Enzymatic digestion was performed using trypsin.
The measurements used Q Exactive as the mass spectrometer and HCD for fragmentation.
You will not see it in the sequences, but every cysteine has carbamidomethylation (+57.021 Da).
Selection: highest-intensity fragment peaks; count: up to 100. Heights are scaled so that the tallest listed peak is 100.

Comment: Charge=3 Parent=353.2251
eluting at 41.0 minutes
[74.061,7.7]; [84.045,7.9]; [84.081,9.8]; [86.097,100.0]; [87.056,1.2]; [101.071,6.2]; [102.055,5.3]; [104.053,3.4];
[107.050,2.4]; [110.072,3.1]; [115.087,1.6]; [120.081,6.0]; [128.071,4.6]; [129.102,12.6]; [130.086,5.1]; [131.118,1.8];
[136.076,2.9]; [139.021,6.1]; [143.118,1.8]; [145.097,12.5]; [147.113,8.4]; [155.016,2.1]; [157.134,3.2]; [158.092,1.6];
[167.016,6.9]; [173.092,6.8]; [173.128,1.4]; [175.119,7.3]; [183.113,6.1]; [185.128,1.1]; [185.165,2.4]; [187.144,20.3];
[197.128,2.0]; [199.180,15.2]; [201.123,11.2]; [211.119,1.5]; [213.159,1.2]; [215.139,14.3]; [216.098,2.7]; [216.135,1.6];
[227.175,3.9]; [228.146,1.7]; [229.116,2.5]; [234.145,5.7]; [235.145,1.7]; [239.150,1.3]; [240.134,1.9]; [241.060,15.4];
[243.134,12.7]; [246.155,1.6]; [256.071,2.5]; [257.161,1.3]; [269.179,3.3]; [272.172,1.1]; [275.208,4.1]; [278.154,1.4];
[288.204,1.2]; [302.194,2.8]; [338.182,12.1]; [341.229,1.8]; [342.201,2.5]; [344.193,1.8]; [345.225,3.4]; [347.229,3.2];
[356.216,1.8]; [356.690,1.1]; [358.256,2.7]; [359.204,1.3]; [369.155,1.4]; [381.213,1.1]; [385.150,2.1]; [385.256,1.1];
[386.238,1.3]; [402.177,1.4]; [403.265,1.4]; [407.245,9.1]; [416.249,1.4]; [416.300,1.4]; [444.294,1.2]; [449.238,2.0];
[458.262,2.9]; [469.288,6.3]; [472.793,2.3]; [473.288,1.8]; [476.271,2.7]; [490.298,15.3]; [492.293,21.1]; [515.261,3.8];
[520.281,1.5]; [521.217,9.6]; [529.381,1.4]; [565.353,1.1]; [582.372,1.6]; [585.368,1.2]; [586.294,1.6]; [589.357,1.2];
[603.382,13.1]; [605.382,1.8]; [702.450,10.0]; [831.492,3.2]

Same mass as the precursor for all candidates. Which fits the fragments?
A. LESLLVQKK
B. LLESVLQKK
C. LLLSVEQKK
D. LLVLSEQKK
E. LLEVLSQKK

Answer: E, LLEVLSQKK.

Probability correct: 99%
Fragment matches:
y(1) 2+ 74.061
immonium E-H2O 84.045
immonium K-NH3 84.081
immonium L/I 86.097
immonium Q 101.071
immonium E 102.055
y(1)-H2O 129.102
y(1)-NH3 130.086
y(1) 147.113
a(2) 199.180
b(2) 227.175
y(2) 275.208
y(5) 2+ 302.194
int LEV 342.201
int SQK 344.193
b(3) 356.216
y(3)-H2O 385.256
y(3)-NH3 386.238
y(3) 403.265
y(7)-H2O 2+ 407.245
y(7) 2+ 416.249
y(8) 2+ 472.793
y(4) 490.298
y(5)-H2O 585.368
y(5) 603.382
y(6) 702.450
y(7) 831.492